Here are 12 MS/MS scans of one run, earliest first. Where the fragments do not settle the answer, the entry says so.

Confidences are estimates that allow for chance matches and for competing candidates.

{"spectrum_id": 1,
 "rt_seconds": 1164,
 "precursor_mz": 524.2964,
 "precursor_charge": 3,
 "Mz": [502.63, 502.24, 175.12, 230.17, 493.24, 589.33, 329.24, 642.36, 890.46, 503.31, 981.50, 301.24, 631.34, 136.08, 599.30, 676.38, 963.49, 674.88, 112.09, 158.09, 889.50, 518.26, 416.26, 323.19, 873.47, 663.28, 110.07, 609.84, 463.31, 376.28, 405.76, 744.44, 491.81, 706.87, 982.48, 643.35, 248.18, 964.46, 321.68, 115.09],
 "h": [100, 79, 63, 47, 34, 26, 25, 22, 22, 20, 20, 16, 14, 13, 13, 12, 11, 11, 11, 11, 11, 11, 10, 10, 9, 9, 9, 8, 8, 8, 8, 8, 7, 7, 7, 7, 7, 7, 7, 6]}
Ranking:
#1 [TMT6plex]-VPQAM[Oxidation]RPEAGLR selected as M+1 (confidence 0.40)
#2 [TMT6plex]-VP[Oxidation]QAMRPEAGLR selected as M+1 (confidence 0.05)
Same sequence; the site is what is uncertain.
Matched peaks (top candidate): 112.09 -> Imm-R-NH3; 158.09 -> y1-NH3; 175.12 -> y1; 230.17 -> cleaved tag; 301.24 -> a1; 321.68 -> y6^2; 329.24 -> b1; 416.26 -> y4; 642.36 -> y6

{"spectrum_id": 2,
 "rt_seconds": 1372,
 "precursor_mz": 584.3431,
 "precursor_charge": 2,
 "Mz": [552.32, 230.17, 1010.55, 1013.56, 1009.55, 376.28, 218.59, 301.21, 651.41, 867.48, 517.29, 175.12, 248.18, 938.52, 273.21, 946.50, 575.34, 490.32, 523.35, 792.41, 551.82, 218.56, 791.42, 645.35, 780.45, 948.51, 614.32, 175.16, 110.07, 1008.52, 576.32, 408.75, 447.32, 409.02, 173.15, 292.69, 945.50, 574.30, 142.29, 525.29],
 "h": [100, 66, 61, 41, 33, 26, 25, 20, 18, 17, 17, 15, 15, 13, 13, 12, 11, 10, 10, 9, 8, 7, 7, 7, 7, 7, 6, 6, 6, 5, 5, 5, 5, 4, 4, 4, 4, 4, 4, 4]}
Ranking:
#1 [TMT6plex]-ASEGAFK[TMT6plex] (confidence 0.99)
PTMs: a TMT 6/10/11-plex tag on the N-terminus and a TMT 6/10/11-plex tag on K7; Backbone bonds with an ion: 6 of 6; From protein: Extracellular matrix protein 1 (Ecm1, Q62894); Residues: 20-26; Taxon: Rattus norvegicus; Specificity: one end was not made by the enzyme; Order not shown by the fragments: none
Matched peaks: 230.17 -> cleaved tag; 273.21 -> a1; 301.21 -> b1; 376.28 -> y1; 517.29 -> b3; 523.35 -> y2; 574.30 -> b4; 575.34 -> precursor-H2O^2; 645.35 -> b5; 651.41 -> y4; 780.45 -> y5; 792.41 -> b6; 867.48 -> y6

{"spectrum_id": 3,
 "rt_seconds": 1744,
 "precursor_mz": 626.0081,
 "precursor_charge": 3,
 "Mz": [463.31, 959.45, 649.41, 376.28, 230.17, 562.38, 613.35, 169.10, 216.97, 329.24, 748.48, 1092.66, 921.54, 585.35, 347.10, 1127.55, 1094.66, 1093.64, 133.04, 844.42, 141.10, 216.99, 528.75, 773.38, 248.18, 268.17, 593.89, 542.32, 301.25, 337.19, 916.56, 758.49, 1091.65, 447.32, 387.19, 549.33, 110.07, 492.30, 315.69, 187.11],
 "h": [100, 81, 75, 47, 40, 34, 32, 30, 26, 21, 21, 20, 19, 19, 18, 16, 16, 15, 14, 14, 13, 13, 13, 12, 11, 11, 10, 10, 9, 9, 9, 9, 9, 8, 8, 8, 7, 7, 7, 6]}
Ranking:
#1 [TMT6plex]-TGPGAC[Carbamidomethyl]ADPAVSVSK[TMT6plex] selected as M+1 (confidence 0.99)
PTMs: a TMT 6/10/11-plex tag on the N-terminus, carbamidomethylation on C6 and a TMT 6/10/11-plex tag on K15; Backbone bonds with an ion: 10 of 14; From protein: Deoxyuridine 5'-triphosphate nucleotidohydrolase (Dut, P70583); Residues: 43-57; Taxon: Rattus norvegicus; Order not shown by the fragments: T1-G4, P9-A10
Matched peaks: 133.04 -> Imm-C(cam); 141.10 -> int(PA-CO); 169.10 -> int(PA); 187.11 -> int(VS); 230.17 -> cleaved tag; 268.17 -> int(PAV); 347.10 -> int(C[Carbamidomethyl]AD); 376.28 -> y1; 463.31 -> y2; 542.32 -> b4; 562.38 -> y3; 613.35 -> b5; 649.41 -> y4; 748.48 -> y5; 773.38 -> b6; 844.42 -> b7; 959.45 -> b8; 1127.55 -> b10

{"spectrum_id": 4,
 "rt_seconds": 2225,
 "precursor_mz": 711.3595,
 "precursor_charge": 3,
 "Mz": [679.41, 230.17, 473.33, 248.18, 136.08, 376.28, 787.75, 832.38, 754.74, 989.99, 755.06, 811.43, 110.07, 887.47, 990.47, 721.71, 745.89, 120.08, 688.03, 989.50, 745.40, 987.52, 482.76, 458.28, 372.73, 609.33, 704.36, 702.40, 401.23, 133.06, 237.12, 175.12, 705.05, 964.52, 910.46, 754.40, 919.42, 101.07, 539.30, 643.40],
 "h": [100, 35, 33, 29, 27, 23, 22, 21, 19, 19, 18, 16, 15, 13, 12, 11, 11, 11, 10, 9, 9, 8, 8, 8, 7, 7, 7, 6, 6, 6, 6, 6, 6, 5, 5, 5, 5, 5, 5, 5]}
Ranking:
#1 [TMT6plex]-IASHYYITNDTVQTYN (confidence 0.60)
Matched peaks: 101.07 -> Imm-Q; 110.07 -> Imm-H; 133.06 -> y1; 136.08 -> Imm-Y; 230.17 -> cleaved tag; 401.23 -> b5^2; 473.33 -> a3; 482.76 -> b6^2; 539.30 -> b7^2; 704.36 -> b10^2; 745.89 -> b11-H2O^2; 910.46 -> b14-NH3^2; 964.52 -> b6

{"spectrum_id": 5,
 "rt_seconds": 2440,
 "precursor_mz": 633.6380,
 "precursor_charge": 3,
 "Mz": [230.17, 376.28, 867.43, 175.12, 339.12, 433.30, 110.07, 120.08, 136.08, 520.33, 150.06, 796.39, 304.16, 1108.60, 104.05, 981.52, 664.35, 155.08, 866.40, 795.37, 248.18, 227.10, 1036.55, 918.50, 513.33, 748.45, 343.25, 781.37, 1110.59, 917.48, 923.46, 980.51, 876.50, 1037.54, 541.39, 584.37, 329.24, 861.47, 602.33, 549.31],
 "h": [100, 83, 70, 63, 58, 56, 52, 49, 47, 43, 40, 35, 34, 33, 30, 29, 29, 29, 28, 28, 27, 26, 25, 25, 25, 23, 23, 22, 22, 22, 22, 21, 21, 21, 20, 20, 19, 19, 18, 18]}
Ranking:
#1 [TMT6plex]-TTPEYVFHC[Carbamidomethyl]QSAVM (confidence 0.45)
#2 [TMT6plex]-PGAAM[Oxidation]VEMADGYAVDR selected as M+1 (confidence 0.05)
More than one sequence is compatible with the scan.
Matched peaks (top candidate): 104.05 -> Imm-M; 110.07 -> Imm-H; 120.08 -> Imm-F; 136.08 -> Imm-Y; 150.06 -> y1; 230.17 -> cleaved tag; 781.37 -> b11-H2O^2

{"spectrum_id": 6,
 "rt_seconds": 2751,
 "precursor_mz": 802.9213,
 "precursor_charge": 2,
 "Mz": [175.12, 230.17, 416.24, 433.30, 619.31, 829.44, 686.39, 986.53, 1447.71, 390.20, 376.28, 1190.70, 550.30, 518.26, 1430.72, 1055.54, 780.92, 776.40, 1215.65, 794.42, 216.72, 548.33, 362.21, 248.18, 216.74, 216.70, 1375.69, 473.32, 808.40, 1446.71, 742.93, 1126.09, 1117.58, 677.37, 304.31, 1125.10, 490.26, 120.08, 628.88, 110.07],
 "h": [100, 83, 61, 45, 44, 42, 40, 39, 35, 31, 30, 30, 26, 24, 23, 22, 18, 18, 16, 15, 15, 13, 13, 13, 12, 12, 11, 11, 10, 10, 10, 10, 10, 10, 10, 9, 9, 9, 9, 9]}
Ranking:
#1 [TMT6plex]-C[Carbamidomethyl]QTPLPELFDR (confidence 0.99)
PTMs: a TMT 6/10/11-plex tag on the N-terminus and carbamidomethylation on C1; Backbone bonds with an ion: 6 of 10; From protein: Prolactin (Prl, P01237); Residues: 38-48; Taxon: Rattus norvegicus; Specificity: one end was not made by the enzyme; Order not shown by the fragments: P4-L5, P6-E7, L8-D10
Matched peaks: 120.08 -> Imm-F; 175.12 -> y1; 230.17 -> cleaved tag; 362.21 -> a1; 390.20 -> b1; 490.26 -> a2; 518.26 -> b2; 550.30 -> y4; 619.31 -> b3; 776.40 -> y6; 794.42 -> precursor-NH3^2; 829.44 -> b5; 986.53 -> y8; 1055.54 -> b7; 1215.65 -> y10; 1430.72 -> b10

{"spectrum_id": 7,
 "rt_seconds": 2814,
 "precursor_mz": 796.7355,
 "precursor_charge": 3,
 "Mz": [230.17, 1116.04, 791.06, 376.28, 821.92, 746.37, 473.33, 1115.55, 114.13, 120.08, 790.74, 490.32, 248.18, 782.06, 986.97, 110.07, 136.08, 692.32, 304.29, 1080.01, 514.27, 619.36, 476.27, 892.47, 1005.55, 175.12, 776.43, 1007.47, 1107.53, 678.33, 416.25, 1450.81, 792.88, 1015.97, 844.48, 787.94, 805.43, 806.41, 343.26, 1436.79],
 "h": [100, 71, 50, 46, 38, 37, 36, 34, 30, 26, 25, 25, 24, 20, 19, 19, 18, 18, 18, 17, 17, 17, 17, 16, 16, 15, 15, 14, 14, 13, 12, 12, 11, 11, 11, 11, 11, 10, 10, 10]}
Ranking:
#1 [TMT6plex]-WNTDNTLGTEISWENK[TMT6plex] with a sodium ion in place of a proton (+21.982 Da); the site is not settled (confidence 0.90)
From protein: Non-selective voltage-gated ion channel VDAC3 (Vdac3, Q9R1Z0); Residues: 75-90; Taxon: Rattus norvegicus
Matched peaks: 230.17 -> cleaved tag; 376.28 -> y1; 416.25 -> b1; 490.32 -> y2; 619.36 -> y3; 746.37 -> b4; 790.74 -> precursor-H2O^3; 791.06 -> precursor-NH3^3; 805.43 -> y4; 821.92 -> y12^2; 892.47 -> y5; 986.97 -> y15^2; 1005.55 -> y6

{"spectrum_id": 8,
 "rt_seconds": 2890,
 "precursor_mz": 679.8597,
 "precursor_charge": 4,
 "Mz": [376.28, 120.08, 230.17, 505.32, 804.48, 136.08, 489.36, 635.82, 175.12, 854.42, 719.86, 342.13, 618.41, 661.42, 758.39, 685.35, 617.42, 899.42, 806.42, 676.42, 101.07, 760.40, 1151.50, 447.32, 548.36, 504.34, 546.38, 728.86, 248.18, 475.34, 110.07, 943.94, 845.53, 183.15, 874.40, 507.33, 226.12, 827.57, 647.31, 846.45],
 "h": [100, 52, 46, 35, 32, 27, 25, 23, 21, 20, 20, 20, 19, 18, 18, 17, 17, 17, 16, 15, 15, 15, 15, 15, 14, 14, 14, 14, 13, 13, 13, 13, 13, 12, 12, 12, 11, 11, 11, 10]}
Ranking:
#1 [TMT6plex]-GLTM[Oxidation]LDHEQVSPEDLGAQFLIR selected as M+2 (confidence 0.90)
PTMs: a TMT 6/10/11-plex tag on the N-terminus and oxidation on M4; Backbone bonds with an ion: 7 of 21; Order not shown by the fragments: G1-Q9, P12-L15, G16-A17, F19-I21
Matched peaks: 101.07 -> Imm-Q; 110.07 -> Imm-H; 120.08 -> Imm-F; 175.12 -> y1; 230.17 -> cleaved tag; 342.13 -> int(PED); 548.36 -> y4; 635.82 -> b9^2; 676.42 -> y5; 685.35 -> b10^2; 719.86 -> b11-H2O^2; 728.86 -> b11^2; 804.48 -> y7

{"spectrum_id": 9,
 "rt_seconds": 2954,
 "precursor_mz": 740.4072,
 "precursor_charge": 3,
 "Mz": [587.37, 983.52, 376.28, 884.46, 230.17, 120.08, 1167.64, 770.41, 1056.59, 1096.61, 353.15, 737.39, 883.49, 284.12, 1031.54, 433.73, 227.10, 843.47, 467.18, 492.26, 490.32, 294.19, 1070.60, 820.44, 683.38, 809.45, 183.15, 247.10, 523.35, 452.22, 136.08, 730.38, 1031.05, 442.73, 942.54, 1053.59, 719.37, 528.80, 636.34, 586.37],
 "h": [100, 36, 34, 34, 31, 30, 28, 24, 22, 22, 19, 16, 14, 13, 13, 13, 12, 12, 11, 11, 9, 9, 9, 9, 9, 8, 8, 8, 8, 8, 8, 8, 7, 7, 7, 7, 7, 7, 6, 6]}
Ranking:
#1 [TMT6plex]-FMQTFVLAPEGSVANK[TMT6plex], carrying a sodium ion in place of a proton (+21.982 Da) at an undetermined site (confidence 0.90)
From protein: Ras GTPase-activating protein-binding protein 1 (G3bp1, D3ZYS7); Residues: 108-123; Taxon: Rattus norvegicus
Matched peaks: 120.08 -> Imm-F; 230.17 -> cleaved tag; 376.28 -> y1; 490.32 -> y2; 636.34 -> b3; 719.37 -> b4-H2O; 737.39 -> b4; 884.46 -> b5; 983.52 -> b6; 1096.61 -> b7; 1167.64 -> b8

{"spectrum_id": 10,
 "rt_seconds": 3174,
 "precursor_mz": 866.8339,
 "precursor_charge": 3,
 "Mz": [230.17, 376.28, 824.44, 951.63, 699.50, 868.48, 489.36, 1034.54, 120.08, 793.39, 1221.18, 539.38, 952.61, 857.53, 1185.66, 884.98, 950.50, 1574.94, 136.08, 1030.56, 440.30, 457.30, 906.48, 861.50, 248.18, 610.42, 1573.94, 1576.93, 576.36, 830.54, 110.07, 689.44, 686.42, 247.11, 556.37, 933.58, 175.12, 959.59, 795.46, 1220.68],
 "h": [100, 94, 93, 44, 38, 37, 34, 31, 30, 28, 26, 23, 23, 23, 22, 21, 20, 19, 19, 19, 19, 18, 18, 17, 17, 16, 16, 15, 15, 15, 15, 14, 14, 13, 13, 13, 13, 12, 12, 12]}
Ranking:
#1 [TMT6plex]-PLVALLDGRDC[Carbamidomethyl]TVEMPILK[TMT6plex] (confidence 0.99)
PTMs: a TMT 6/10/11-plex tag on the N-terminus, carbamidomethylation on C11 and a TMT 6/10/11-plex tag on K19; Backbone bonds with an ion: 9 of 18; Order not shown by the fragments: P1-L2, L5-D7, G8-V13, P16-I17
Matched peaks: 230.17 -> cleaved tag; 376.28 -> y1; 440.30 -> b2; 489.36 -> y2; 539.38 -> b3; 610.42 -> b4; 699.50 -> y4; 824.44 -> y12^2; 830.54 -> y5; 884.98 -> b14^2; 950.50 -> b15^2; 959.59 -> y6; 1030.56 -> y16^2

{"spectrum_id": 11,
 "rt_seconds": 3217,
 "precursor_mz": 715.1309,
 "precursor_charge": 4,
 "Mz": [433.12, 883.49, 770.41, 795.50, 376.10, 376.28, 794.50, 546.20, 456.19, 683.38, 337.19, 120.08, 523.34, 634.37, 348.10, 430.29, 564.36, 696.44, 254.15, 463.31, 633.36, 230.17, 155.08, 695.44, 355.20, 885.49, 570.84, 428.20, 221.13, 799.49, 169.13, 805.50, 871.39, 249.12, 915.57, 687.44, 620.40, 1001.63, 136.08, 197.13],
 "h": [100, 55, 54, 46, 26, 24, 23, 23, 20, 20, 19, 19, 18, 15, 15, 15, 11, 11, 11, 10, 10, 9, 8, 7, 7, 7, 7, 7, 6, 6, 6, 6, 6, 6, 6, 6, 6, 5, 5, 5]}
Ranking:
#1 [TMT6plex]-M[Oxidation]FMSELSGNIIDIC[Carbamidomethyl]PVGALTSK[TMT6plex] (confidence 0.65)
#2 [TMT6plex]-MFM[Oxidation]SELSGNIIDIC[Carbamidomethyl]PVGALTSK[TMT6plex] (confidence 0.25)
Same sequence; the site is what is uncertain.
From protein: NADH-ubiquinone oxidoreductase 75 kDa subunit, mitochondrial (Ndufs1, Q66HF1); Residues: 213-234; Taxon: Rattus norvegicus
Matched peaks (top candidate): 120.08 -> Imm-F; 230.17 -> cleaved tag; 376.28 -> y1; 463.31 -> y2; 564.36 -> y3; 805.50 -> y6; 871.39 -> b5; 885.49 -> y15-NH3^2; 1001.63 -> y8

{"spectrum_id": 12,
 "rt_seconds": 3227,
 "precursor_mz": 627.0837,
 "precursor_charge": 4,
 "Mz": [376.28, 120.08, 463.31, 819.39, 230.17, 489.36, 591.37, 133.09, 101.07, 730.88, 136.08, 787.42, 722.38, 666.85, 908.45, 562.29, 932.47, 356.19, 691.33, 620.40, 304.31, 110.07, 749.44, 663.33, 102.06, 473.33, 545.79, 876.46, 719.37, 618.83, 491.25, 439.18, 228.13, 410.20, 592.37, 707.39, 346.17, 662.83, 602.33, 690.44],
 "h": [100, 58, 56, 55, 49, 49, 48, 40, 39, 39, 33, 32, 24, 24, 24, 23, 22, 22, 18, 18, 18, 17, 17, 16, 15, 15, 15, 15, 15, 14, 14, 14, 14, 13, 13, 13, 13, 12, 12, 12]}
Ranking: no confident match

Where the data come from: Sampled organism(s): Rattus norvegicus. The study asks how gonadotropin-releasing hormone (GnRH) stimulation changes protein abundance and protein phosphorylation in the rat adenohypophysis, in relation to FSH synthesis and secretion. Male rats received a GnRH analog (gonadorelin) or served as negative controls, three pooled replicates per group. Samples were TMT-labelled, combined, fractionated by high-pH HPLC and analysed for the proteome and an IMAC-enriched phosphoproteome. Sample details: material: adenohypophysis; multiplexed conditions: negative control and GnRH (gonadorelin) treated. Digest: trypsin. These are HCD spectra acquired on Q Exactive HF.